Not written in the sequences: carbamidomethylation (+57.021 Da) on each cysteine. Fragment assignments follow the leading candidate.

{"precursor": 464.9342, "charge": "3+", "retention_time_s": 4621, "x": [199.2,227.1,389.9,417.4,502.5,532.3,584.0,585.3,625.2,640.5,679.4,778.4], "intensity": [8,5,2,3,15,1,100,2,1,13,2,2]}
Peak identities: y4 at 532.3, y5 at 679.4, y6 at 778.4, y8^2 at 502.5, y9^2 at 584.0, y10^2 at 640.5, b2 at 227.1, a2 at 199.2
Best candidate: LLYPKVFVREE
Posterior probability: 99%
Mods: none | Elemental formula: C67H105N15O17 | Mass error: -0.4 ppm | Explained intensity: 95% | Backbone bonds with an ion: 6 of 10 | Observed mass: 1391.781 Da

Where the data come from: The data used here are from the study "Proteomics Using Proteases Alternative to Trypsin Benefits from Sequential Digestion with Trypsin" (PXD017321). In terms of species, the sample is from Schizosaccharomyces pombe OY26. Recorded for this sample: strain: oy26; material: whole cell lysate; extract: in-gel digest with GluC. Proteins were proteolysed with Glu-C. Data were collected with CID fragmentation on LTQ Orbitrap Elite. MS2 resolution: low (0.5 m/z tolerance).